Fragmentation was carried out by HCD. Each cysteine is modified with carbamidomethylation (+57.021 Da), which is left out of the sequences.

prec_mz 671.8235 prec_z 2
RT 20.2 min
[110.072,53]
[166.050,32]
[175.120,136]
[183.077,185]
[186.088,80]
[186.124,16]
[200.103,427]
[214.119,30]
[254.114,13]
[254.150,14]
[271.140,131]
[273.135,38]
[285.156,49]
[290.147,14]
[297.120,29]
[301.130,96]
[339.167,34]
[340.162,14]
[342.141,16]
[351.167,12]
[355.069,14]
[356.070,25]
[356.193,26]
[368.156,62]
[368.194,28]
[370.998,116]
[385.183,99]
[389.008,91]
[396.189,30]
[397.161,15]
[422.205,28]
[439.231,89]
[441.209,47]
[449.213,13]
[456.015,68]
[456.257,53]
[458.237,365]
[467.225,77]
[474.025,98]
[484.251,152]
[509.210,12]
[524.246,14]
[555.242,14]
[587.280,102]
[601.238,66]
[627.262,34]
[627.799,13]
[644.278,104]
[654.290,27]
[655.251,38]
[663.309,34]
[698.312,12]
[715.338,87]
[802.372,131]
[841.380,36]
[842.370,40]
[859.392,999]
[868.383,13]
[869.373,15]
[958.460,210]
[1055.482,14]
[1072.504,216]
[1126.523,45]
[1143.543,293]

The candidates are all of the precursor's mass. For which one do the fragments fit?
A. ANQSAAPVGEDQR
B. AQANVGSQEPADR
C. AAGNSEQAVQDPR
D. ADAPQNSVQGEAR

B, peptide AQANVGSQEPADR. Matching the b and y ions to the spectrum gives 2 for A, 14 for B, 3 for C and 1 for D.

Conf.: very strong
Annotation:
175.120: y1+
183.077: b2-NH3+
186.088: internal-AN
186.124: internal-NV-CO
200.103: b2+
214.119: internal-NV
254.114: b3-NH3+
271.140: b3+
285.156: internal-ANV
290.147: y2+
368.156: b4-NH3+
385.183: b4+
441.209: y4-NH3+
456.257: a5+
458.237: y4+
467.225: b5-NH3+
484.251: b5+
524.246: b6-NH3+
587.280: y5+
663.309: precursor-NH3++
698.312: y6-NH3+
715.338: y6+
802.372: y7+
841.380: y8-H2O+
842.370: y8-NH3+
859.392: y8+
868.383: b9-NH3+
958.460: y9+
1055.482: y10-NH3+
1072.504: y10+
1126.523: y11-NH3+
1143.543: y11+